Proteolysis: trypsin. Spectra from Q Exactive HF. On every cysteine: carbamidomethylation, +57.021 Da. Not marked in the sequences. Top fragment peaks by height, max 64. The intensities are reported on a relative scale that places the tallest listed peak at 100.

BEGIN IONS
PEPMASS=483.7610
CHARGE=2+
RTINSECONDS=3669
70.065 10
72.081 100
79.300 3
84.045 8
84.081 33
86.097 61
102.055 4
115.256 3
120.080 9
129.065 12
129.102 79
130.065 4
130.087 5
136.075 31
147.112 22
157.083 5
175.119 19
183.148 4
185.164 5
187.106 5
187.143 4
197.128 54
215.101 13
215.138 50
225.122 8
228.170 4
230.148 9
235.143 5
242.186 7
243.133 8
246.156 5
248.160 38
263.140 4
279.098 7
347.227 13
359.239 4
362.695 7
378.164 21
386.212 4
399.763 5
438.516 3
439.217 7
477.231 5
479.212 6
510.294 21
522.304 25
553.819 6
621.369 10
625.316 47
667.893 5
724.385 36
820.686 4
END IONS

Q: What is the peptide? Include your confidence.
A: EIVDYVTK
Reliability: 99%
Lower-ranked matches: none

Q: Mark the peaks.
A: imm V (72.081), y1-H2O+ (129.102), imm L/I (86.097), a2+ (215.138), y5+ (625.316), y2+ (248.160), y6+ (724.385), imm K-NH3 (84.081), imm Y (136.075), y1+ (147.112), internal VDY (378.164), y4+ (510.294), internal VD (215.101), y3+ (347.227), y2-H2O+ (230.148), b2-H2O+ (225.122), imm E-H2O (84.045), b2+ (243.133), internal DY (279.098), y6++ (362.695), b4-H2O+ (439.217), internal DYVT (479.212), internal YV-CO (235.143), y1-NH3+ (130.087), internal VD-CO (187.106), internal VDYV (477.231), a1+ (102.055), internal YV (263.140)